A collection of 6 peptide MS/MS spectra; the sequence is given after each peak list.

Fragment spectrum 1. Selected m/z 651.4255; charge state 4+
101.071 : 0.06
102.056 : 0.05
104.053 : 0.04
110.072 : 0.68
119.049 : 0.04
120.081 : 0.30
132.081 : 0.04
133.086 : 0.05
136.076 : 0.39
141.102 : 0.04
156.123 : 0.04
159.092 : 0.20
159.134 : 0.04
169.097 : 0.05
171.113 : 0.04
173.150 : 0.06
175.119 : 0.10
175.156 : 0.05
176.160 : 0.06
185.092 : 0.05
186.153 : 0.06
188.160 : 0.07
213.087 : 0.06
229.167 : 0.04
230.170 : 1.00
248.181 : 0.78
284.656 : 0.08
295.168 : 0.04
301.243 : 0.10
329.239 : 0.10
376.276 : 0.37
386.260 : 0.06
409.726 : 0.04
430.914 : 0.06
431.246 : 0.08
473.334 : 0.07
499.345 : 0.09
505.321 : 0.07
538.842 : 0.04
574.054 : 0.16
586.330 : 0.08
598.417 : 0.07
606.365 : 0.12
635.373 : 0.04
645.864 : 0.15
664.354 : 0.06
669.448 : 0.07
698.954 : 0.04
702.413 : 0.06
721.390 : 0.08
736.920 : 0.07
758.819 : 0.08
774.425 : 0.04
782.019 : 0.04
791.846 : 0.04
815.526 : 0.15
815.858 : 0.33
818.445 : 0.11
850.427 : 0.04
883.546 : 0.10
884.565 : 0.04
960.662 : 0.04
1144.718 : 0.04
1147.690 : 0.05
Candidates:
1. (+229.16)-VGLVAVDK(+229.16)GVFVLNK(+229.16)K(+229.16) [99%]
Order not fixed by the main ion series: V6-D7, K8-V10, F11-V12, L13-K15
Annotation:
376.276	y1
960.662	y4
574.054	y9+++
758.819	y15+++
329.239	b1
386.260	b2
499.345	b3
598.417	b4
669.448	b5
883.546	b7
698.954	b10++
301.243	a1
120.081	immonium F
230.170	whole tag

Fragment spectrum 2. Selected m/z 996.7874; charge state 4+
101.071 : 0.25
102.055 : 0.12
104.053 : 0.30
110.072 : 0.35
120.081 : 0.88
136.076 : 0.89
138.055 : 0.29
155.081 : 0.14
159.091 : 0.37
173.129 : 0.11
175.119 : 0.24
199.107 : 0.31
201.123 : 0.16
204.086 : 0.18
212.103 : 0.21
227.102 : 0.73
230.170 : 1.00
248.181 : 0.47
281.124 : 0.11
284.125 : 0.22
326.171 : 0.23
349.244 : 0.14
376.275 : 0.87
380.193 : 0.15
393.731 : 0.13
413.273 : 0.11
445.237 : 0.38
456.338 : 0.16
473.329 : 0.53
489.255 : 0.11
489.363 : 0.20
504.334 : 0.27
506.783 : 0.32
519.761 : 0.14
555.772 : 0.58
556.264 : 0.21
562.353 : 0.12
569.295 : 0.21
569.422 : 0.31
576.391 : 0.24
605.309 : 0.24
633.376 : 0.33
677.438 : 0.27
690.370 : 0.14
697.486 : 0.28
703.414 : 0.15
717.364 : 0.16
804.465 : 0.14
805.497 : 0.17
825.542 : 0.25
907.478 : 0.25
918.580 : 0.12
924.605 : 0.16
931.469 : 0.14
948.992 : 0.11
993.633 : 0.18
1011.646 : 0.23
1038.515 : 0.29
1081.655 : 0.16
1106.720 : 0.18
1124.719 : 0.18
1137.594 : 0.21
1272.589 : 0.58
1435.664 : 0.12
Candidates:
1. (+229.16)-LLLQQVSLPEVPGEYSMSVTGEGC(+57.02)VYLQTSLK(+229.16) [90%]
Order not fixed by the main ion series: L1-L2, P9-Y26
Annotation:
376.275	y1
489.363	y2
576.391	y3
677.438	y4
805.497	y5
918.580	y6
456.338	b2
569.422	b3
697.486	b4
825.542	b5
924.605	b6
1011.646	b7
1124.719	b8
993.633	b7-H2O
1106.720	b8-H2O
284.125	internal PGE
326.171	internal PEV
101.071	immonium Q
102.055	immonium E
104.053	immonium M
136.076	immonium Y
230.170	whole tag

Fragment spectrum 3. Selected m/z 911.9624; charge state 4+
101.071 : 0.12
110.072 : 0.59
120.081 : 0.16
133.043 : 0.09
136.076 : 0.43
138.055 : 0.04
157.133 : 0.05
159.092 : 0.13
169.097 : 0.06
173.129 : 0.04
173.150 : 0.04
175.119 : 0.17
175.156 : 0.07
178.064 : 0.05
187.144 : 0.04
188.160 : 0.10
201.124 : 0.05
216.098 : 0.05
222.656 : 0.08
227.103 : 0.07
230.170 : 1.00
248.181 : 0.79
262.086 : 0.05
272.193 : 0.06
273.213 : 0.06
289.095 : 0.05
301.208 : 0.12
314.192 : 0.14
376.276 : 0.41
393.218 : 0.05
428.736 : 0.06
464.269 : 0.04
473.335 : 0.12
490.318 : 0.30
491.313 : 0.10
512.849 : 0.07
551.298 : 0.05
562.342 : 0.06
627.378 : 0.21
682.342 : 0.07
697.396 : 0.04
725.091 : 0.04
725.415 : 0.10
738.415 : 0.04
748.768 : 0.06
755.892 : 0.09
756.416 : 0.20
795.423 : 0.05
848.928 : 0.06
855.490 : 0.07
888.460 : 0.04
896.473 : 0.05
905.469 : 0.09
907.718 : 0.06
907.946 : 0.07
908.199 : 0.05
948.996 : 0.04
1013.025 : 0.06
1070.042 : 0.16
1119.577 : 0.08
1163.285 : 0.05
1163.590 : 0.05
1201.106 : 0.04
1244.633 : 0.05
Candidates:
1. (+229.16)-AYSMLTITERDWLSQNVYTC(+57.02)QVEHNK(+229.16) [99%]
Order not fixed by the main ion series: I7-D11, T19-Q21
Annotation:
376.276	y1
490.318	y2
627.378	y3
314.192	y3++
756.416	y4
855.490	y5
1244.633	y8
301.208	b1
464.269	b2
551.298	b3
682.342	b4
795.423	b5
896.473	b6
755.892	b11++
848.928	b12++
905.469	b13++
948.996	b14++
1013.025	b15++
1070.042	b16++
1119.577	b17++
1201.106	b18++
738.415	y4-H2O
273.213	a1
173.129	internal LS-CO
201.124	internal LS
216.098	internal SQ
262.086	internal TC(+57.02)
289.095	internal C(+57.02)Q
101.071	immonium Q
110.072	immonium H
133.043	immonium C(cam)
136.076	immonium Y
159.092	immonium W
230.170	whole tag

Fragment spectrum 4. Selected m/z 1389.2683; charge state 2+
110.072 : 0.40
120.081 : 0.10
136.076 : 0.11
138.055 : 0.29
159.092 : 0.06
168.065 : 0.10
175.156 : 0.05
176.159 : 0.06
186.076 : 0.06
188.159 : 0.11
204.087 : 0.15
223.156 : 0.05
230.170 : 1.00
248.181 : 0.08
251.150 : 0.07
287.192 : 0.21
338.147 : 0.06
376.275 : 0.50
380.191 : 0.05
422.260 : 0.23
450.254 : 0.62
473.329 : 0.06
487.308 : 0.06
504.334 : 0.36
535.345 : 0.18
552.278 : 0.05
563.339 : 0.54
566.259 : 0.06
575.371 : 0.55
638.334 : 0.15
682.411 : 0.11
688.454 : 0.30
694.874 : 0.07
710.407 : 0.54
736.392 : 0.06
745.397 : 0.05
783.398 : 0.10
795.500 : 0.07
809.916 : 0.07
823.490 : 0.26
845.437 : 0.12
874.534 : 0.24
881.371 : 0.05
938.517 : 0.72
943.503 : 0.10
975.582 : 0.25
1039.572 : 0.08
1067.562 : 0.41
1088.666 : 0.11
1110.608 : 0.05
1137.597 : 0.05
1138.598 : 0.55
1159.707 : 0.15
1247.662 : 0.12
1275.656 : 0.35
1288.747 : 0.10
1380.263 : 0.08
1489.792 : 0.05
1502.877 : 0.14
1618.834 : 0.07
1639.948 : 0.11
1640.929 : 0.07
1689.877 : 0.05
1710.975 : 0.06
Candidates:
1. (+229.16)-GYIFIDEAHITEALTWLAQK(+229.16) [99%]
Order not fixed by the main ion series: none
Annotation:
376.275	y1
504.334	y2
575.371	y3
688.454	y4
874.534	y5
975.582	y6
1088.666	y7
1159.707	y8
1288.747	y9
1502.877	y11
1639.948	y12
1710.975	y13
287.192	b1
450.254	b2
563.339	b3
710.407	b4
823.490	b5
938.517	b6
1067.562	b7
1138.598	b8
1275.656	b9
694.874	b10++
1489.792	b11
745.397	b11++
1618.834	b12
809.916	b12++
1689.877	b13
845.437	b13++
1137.597	b18++
487.308	y2-NH3
736.392	b11-H2O++
943.503	b15-H2O++
422.260	a2
535.345	a3
682.411	a4
795.500	a5
1039.572	a7
1110.608	a8
1247.662	a9
1380.263	p-H2O++
223.156	internal HI-CO
251.150	internal HI
338.147	internal EAH
110.072	immonium H
120.081	immonium F
136.076	immonium Y
159.092	immonium W
230.170	whole tag

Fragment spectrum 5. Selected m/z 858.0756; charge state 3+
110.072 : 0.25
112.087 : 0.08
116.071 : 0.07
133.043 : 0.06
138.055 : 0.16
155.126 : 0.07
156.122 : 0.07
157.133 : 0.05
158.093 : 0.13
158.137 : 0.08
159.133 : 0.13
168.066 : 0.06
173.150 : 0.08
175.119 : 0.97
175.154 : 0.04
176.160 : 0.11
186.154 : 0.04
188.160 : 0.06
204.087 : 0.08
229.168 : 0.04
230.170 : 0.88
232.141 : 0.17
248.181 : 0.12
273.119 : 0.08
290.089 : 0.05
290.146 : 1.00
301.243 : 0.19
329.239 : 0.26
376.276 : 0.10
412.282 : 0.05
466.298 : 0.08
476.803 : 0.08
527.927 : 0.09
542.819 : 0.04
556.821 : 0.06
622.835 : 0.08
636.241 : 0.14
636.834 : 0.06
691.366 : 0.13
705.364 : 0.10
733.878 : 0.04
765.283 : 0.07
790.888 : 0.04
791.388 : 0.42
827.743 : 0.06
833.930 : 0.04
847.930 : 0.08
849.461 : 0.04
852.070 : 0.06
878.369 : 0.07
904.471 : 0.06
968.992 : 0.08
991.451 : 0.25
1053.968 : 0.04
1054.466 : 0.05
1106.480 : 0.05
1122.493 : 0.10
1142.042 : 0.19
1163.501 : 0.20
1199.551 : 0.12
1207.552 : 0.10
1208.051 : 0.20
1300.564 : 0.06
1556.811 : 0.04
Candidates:
1. (+229.16)-VHK(+229.16)EC(+57.02)C(+57.02)HGDLLEC(+57.02)ADDR [99%]
Order not fixed by the main ion series: C13-D15
Annotation:
175.119	y1
290.146	y2
636.241	y5
765.283	y6
878.369	y7
991.451	y8
1106.480	y9
1163.501	y10
1300.564	y11
1053.968	y15++
1122.493	y16++
329.239	b1
466.298	b2
412.282	b3++
476.803	b4++
556.821	b5++
636.834	b6++
705.364	b7++
733.878	b8++
791.388	b9++
847.930	b10++
904.471	b11++
968.992	b12++
1142.042	b15++
1199.551	b16++
158.093	y1-NH3
273.119	y2-NH3
301.243	a1
852.070	p-H2O+++
110.072	immonium H
112.087	immonium R-NH3
133.043	immonium C(cam)
230.170	whole tag
1054.466	y15++ iso1

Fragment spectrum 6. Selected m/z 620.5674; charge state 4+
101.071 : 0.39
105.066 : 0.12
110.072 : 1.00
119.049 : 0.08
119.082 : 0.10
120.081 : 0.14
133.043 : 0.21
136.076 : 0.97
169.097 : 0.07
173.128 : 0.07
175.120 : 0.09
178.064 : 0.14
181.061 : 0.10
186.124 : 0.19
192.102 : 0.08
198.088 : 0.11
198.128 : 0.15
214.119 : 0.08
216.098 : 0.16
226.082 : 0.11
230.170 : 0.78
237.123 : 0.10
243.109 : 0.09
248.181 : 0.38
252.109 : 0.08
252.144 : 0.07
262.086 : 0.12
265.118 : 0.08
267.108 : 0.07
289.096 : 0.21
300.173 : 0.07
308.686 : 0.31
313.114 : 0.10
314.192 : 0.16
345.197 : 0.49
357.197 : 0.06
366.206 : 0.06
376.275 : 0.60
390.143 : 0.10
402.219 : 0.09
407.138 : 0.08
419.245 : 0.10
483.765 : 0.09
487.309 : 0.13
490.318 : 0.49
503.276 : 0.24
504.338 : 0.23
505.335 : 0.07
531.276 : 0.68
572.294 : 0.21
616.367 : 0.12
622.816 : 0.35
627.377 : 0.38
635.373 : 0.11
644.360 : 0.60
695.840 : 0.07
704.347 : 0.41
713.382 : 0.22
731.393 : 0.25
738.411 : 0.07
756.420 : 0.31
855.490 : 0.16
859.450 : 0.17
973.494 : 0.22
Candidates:
1. (+229.16)-DWLSQNVYTC(+57.02)QVEHNK(+229.16) [99%]
Order not fixed by the main ion series: C10-Q11
Annotation:
376.275	y1
490.318	y2
627.377	y3
314.192	y3++
756.420	y4
855.490	y5
572.294	y7++
622.816	y8++
704.347	y9++
345.197	b1
531.276	b2
644.360	b3
731.393	b4
859.450	b5
973.494	b6
738.411	y4-H2O
419.245	y5-H2O++
483.765	y6-NH3++
695.840	y9-NH3++
713.382	b4-H2O
616.367	a3
186.124	internal NV-CO
198.088	internal SQ-H2O
214.119	internal NV
216.098	internal SQ
237.123	internal YT-CO
243.109	internal QN
252.109	internal HN
262.086	internal TC(+57.02)
265.118	internal YT
267.108	internal EH
289.096	internal C(+57.02)Q
300.173	internal WL
390.143	internal TC(+57.02)Q
101.071	immonium Q
110.072	immonium H
133.043	immonium C(cam)
136.076	immonium Y
230.170	whole tag

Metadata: The origin of the sample is Bos taurus. The sample was digested using trypsin. The peptides were measured on Q Exactive.